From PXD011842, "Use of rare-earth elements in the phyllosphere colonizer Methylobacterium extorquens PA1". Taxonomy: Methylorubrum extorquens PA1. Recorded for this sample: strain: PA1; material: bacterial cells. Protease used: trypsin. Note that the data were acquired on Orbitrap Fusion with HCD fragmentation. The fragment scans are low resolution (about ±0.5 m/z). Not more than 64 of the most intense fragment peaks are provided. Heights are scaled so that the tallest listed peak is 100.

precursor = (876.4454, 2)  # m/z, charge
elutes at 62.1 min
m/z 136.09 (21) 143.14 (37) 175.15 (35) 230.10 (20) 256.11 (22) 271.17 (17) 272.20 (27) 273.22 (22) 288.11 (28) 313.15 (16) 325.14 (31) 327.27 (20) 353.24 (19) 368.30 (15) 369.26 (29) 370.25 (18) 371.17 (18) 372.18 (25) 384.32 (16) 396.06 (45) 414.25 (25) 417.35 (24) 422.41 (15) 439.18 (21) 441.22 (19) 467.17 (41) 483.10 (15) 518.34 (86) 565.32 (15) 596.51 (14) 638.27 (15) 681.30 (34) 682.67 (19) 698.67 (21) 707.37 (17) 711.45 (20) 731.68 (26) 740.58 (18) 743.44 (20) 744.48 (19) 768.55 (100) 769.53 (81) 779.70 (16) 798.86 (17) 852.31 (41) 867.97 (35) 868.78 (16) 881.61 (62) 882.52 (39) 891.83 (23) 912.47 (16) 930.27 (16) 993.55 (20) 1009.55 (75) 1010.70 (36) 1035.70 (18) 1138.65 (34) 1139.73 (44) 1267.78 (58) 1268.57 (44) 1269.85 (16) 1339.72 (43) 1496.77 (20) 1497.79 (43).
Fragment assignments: 175.15 is y1 +R; 288.11 is y2 +L; 417.35 is y3 +E; 518.34 is y4 +T; 681.30 is y5 +Y; 768.55 is y6 +S; 881.61 is y7 +L; 1009.55 is y8 +Q; 1138.65 is y9 +E; 1267.78 is y10 +E; 1496.77 is y13 +GTA; 143.14 is b2 +AA; 256.11 is b3 +L; 313.15 is b4 +G; 414.25 is b5 +T; 743.44 is b8 +AEE; 271.17 is y2-NH3; 467.17 is b6-H2O; 596.51 is b7-H2O; 136.09 is imm. Y; 882.52 is y7+i; 1010.70 is y8+i
Top candidate: AALGTAEEQLSYTELR - very strong, 99%
Modifications: none | Monoisotopic mass: 1750.8737 Da | Intensity explained: 45% | Cleavages seen: 14 of 15 | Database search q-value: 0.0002 | Observed mass: 1750.876 Da